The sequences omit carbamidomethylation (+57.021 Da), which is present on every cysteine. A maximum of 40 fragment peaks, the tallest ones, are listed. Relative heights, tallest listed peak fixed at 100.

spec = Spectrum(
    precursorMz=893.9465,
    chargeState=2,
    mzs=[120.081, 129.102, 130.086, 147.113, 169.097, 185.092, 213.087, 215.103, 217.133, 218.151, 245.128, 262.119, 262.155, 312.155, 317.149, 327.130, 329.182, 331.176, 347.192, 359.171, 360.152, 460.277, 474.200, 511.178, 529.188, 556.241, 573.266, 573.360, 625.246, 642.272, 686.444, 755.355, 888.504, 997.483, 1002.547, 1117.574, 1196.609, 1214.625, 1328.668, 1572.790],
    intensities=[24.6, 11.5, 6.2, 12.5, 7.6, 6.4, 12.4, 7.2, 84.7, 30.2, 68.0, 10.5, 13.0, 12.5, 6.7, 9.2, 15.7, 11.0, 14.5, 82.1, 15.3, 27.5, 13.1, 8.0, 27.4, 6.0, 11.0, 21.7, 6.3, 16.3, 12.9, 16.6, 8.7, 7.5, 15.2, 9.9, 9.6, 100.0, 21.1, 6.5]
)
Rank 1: VDPFNPDNSDIILEAK
Est. probability: 0.99
Modifications: none | Molecular formula: C79H123N19O28 | Calculated monoisotopic mass: 1785.8785 Da | Mass error: -0.0 ppm | Matched intensity: 89% | Bonds covered: 13 of 15 | Residues the ladder does not order: V1-D2, S9-D10
Fragment annotation: Imm-F = 120.081 | y1-H2O = 129.102 | y1-NH3 = 130.086 | y1 = 147.113 | int(DP-CO) = 185.092 | int(DP) = 213.087 | b2 = 215.103 | int(PF-CO) = 217.133 | y2 = 218.151 | int(PF) = 245.128 | int(FN) = 262.119 | b3 = 312.155 | int(NPD) = 327.130 | y3-H2O = 329.182 | y3 = 347.192 | int(PFN) = 359.171 | y4 = 460.277 | int(DPFN) = 474.200 | int(PDNSD) = 529.188 | b5-NH3 = 556.241 | b5 = 573.266 | y5 = 573.360 | int(PDNSDI) = 642.272 | y6 = 686.444 | y8 = 888.504 | y9 = 1002.547 | y10 = 1117.574 | y11-H2O = 1196.609 | y11 = 1214.625 | y12 = 1328.668 | y14 = 1572.790

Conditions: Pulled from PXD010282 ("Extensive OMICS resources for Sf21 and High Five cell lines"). The study covers Spodoptera frugiperda and Trichoplusia ni. Experimental condition: strain: Sf21; material: cells; extract: tryptic peptides, high pH reversed-phase prefractionated; method: MaxQuant Andromeda peak list, HCD FTMS. The protein sample was treated with trypsin for digestion. Fragment m/z values are singly charged equivalents where a charge could be assigned, and as recorded otherwise.